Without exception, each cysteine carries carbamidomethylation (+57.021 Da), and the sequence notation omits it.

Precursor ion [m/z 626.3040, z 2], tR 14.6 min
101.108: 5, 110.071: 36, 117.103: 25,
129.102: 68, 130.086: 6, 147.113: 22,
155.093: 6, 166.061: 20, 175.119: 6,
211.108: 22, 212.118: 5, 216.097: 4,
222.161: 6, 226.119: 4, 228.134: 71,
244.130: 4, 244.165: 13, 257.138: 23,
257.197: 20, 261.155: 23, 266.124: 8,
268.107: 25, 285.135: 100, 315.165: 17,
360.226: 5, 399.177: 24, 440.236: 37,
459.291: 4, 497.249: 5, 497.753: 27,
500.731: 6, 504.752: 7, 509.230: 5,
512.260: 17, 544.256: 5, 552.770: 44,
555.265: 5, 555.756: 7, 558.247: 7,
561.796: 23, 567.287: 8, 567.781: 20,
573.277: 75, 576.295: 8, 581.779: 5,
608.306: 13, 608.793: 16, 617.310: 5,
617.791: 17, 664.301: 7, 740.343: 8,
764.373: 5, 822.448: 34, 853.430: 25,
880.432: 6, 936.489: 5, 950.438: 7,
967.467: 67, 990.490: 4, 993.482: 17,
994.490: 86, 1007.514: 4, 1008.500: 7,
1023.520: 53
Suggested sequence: FHNLNADHQR (0.99)
Modifications: none; Monoisotopic mass: 1250.5905 Da; Precursor mass error: +2.4 ppm; Matched intensity: 33%; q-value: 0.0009; Protein match: NAD(P)-binding domain-containing protein (PSYICH_LOCUS10499, A0A9P0D0A7); Organism: Psylliodes chrysocephalus; Measured neutral mass: 1250.593 Da; Order not shown by the fragments: N5-A6, H8-Q9
Annotation: 175.119 y1 | 440.236 y3 | 555.265 y4 | 740.343 y6 | 853.430 y7 | 967.467 y8 | 552.770 y9++ | 285.135 b2 | 399.177 b3 | 512.260 b4 | 950.438 y8-NH3 | 544.256 y9-NH3++ | 257.138 a2 | 617.791 prec-NH3++ | 110.071 imm. H

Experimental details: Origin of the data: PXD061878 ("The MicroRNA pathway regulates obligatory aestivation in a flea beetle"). This sample is of Psylliodes chrysocephalus origin. Enzyme used for proteolysis: trypsin. Measured on Q Exactive (HCD).